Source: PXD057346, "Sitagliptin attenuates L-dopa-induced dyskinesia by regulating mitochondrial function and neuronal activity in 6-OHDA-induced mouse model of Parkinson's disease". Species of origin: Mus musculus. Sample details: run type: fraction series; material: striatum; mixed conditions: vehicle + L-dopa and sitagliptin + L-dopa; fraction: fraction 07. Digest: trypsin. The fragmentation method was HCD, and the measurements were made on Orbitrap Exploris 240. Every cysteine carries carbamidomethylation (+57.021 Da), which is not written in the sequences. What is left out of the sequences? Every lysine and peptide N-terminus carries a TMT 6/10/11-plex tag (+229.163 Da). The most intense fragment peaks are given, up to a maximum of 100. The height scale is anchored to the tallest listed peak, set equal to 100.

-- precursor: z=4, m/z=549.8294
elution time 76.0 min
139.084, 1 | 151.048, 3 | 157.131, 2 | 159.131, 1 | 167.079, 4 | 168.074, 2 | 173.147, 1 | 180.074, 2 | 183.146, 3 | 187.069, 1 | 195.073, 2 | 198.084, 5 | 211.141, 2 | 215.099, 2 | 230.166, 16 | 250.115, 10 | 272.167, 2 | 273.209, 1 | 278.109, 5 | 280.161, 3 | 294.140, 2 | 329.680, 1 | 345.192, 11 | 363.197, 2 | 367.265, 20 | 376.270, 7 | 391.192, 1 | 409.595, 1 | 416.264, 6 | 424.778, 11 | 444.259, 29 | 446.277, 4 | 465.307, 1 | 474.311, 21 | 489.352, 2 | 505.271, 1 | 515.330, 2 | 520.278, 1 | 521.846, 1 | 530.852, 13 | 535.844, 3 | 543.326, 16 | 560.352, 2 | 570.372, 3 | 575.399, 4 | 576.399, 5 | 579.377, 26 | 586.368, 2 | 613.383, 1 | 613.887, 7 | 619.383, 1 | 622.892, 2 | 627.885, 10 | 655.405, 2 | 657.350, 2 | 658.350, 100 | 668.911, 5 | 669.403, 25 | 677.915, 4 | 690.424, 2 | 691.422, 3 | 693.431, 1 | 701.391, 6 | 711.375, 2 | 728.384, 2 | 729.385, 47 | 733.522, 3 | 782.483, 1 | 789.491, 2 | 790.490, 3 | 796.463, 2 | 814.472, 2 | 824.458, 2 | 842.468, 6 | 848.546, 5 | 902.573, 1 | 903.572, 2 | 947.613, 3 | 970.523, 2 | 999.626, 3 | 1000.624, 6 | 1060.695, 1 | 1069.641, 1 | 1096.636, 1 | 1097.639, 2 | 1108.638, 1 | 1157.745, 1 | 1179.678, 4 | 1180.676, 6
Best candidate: DVVDALQS[Dehydrated]PLVDKK, probability 0.90
Modifications: dehydration on S8; Intensity explained: 78%; Bonds covered: 13 of 13; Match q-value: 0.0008; Protein match: Acyl-coenzyme A thioesterase 1 (Acot1, O55137); Protein positions: 291-304; Measured neutral mass: 2195.288 Da; Order taken from the database: none
Fragment assignments: 376.270 (y1); 733.522 (y2); 367.265 (y2++); 848.546 (y3); 424.778 (y3++); 947.613 (y4); 474.311 (y4++); 1060.695 (y5); 530.852 (y5++); 1157.745 (y6); 579.377 (y6++); 613.887 (y7++); 409.595 (y7+++); 677.915 (y8++); 345.192 (b1); 444.259 (b2); 543.326 (b3); 658.350 (b4); 729.385 (b5); 842.468 (b6); 970.523 (b7); 465.307 (y4-H2O++); 521.846 (y5-H2O++); 570.372 (y6-H2O++); 668.911 (y8-H2O++); 669.403 (y8-NH3++); 711.375 (b5-H2O); 824.458 (b6-H2O); 416.264 (a2); 515.330 (a3); 701.391 (a5); 814.472 (a6); 139.084 (internal-S[Dehydrated]P-CO); 167.079 (internal-S[Dehydrated]P); 180.074 (internal-QS[Dehydrated]-H2O); 183.146 (internal-PL-CO); 187.069 (internal-DA); 198.084 (internal-QS[Dehydrated]); 211.141 (internal-PL); 215.099 (internal-VD); 280.161 (internal-S[Dehydrated]PL); 782.483 (internal-PLVDK); 230.166 (cleaved tag)